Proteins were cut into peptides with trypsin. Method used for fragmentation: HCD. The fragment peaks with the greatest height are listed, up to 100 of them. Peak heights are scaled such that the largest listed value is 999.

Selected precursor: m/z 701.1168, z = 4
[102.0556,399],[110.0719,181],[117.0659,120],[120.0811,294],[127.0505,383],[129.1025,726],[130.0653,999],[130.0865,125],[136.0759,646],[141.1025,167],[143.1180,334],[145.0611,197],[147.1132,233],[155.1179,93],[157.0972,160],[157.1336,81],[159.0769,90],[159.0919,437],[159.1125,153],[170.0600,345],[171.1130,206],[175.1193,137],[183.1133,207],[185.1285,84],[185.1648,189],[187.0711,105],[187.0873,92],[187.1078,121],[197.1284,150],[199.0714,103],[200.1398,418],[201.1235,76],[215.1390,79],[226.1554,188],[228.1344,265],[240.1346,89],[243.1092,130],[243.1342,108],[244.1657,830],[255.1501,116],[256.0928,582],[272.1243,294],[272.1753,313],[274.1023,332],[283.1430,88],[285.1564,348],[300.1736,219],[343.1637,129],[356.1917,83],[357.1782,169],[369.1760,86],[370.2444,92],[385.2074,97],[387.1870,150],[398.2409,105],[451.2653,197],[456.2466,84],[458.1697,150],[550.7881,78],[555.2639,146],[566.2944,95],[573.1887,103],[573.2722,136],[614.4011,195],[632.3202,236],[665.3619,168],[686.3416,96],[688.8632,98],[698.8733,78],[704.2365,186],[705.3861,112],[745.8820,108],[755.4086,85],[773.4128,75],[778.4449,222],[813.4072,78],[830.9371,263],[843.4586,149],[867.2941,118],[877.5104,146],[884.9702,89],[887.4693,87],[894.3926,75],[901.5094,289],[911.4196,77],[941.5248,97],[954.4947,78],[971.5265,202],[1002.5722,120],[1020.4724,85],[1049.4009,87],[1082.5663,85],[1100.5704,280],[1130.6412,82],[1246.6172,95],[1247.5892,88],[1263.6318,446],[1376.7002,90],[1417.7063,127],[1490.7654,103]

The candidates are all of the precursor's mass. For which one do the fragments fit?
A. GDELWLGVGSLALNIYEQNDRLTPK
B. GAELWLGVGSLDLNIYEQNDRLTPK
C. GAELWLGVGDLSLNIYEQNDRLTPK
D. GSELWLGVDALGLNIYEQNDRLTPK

Answer: D, GSELWLGVDALGLNIYEQNDRLTPK.

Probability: 99%
Ion assignments: 244.1657: y2, 129.1025: y1-H2O, 136.0759: Imm-Y, 256.0928: b3-H2O, 1263.6318: y10, 159.0919: Imm-W, 102.0556: Imm-E, 127.0505: b2-H2O, 285.1564: internal-GLN, 274.1023: b3, 272.1243: internal-GVD, 1100.5704: y9, 830.9371: y14 2+, 632.3202: y10 2+, 147.1132: y1, 971.5265: y8, 145.0611: b2, 614.4011: y5, 226.1554: y2-H2O, 357.1782: internal-DALG, 387.1870: b4, 843.4586: y7, 555.2639: b5-H2O, 573.2722: b5, 343.1637: internal-GVDA, 130.0865: y1-NH3, 117.0659: a2, 745.8820: y12 2+, 398.2409: internal-LGLN, 1490.7654: y12, 688.8632: y11 2+, 385.2074: internal-LGVD, 686.3416: b6, 1246.6172: y10-NH3, 1376.7002: y11, 887.4693: y15 2+, 369.1760: b4-H2O, 1082.5663: y9-H2O, 550.7881: y9 2+, 954.4947: y8-NH3